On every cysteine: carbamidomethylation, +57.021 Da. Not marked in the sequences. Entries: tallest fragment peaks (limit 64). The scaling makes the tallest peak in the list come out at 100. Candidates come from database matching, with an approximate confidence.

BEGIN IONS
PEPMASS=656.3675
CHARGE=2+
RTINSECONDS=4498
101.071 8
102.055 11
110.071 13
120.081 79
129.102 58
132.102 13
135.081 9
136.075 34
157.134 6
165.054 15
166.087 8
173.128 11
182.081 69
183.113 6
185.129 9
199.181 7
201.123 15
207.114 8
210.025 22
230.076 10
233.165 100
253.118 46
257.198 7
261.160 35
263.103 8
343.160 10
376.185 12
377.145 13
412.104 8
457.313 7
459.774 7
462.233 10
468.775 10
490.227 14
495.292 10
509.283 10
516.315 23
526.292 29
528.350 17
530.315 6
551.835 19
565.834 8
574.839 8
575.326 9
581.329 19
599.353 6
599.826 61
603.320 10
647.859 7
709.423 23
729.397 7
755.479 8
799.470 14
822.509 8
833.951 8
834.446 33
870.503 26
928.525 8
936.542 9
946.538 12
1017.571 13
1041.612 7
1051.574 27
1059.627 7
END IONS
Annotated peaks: {"182.081": "y1", "253.118": "y2", "581.329": "y5", "709.423": "y6", "822.509": "y7", "936.542": "y8", "468.775": "y8++", "1051.574": "y9", "526.292": "y9++", "599.826": "y10++", "261.160": "b2", "376.185": "b3", "490.227": "b4", "603.320": "b5", "946.538": "b8", "1059.627": "b9", "530.315": "b9++", "565.834": "b10++", "459.774": "y8-H2O++", "928.525": "b8-H2O", "1041.612": "b9-H2O", "233.165": "a2", "462.233": "a4", "647.859": "precursor-NH3++", "157.134": "internal-IA-CO", "173.128": "internal-SI-CO", "183.113": "internal-SI-H2O", "185.129": "internal-IA", "201.123": "internal-SI", "230.076": "internal-DN", "257.198": "internal-KK", "263.103": "internal-FD", "343.160": "internal-DNL", "377.145": "internal-FDN", "457.313": "internal-LKKS", "120.081": "immonium F", "136.075": "immonium Y"}
Proposed sequence: IFDNLKKSIAY 0.99
Modifications: none
Formula: C62H98N14O17
Calculated monoisotopic mass: 1310.7234 Da
Precursor neutral mass: 1310.720 Da

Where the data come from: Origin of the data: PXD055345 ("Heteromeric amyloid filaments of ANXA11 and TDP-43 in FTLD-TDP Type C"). The sample derives from Homo sapiens. The digesting enzyme was chymotrypsin. Spectra were recorded on Q Exactive Plus using HCD fragmentation.